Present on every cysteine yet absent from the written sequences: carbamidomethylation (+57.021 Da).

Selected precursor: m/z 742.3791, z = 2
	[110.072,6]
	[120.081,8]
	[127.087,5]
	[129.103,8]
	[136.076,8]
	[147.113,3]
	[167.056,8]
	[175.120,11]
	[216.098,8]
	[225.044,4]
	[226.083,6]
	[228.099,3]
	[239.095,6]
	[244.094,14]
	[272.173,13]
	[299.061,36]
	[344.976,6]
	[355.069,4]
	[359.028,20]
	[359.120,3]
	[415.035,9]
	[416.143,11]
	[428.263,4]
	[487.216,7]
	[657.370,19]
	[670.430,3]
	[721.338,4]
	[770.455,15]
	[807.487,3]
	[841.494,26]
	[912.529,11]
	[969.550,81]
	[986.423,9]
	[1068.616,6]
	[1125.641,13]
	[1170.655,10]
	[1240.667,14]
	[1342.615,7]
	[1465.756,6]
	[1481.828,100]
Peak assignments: 175.120 y1; 272.173 y2; 428.263 y4; 657.370 y7; 770.455 y8; 841.494 y9; 912.529 y10; 969.550 y11; 1068.616 y12; 1125.641 y13; 1240.667 y14; 244.094 b2; 359.120 b3; 416.143 b4; 226.083 b2-H2O; 216.098 a2
Assignment: NEDGVGAALASAGVPR (prob. 0.99)
Formula: C61H102N20O23
Theoretical neutral mass: 1482.7427 Da
Mass error: +0.7 ppm
Share of listed intensity explained: 48%
Cleavages seen: 11 of 15
Protein: 2,5-didehydrogluconate reductase DkgA (dkgA, A0A7H8UD22)
Location: 53-68
Species: Enterobacter cloacae
Measured neutral mass: 1482.744 Da
Order not fixed by the main ion series: N1-E2, A10-A12, G13-V14

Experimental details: Source species: Enterobacter cloacae. Digestion protease: trypsin. MS/MS acquired on Q Exactive Plus. The software merged each recognised isotope cluster into one peak at charge 1.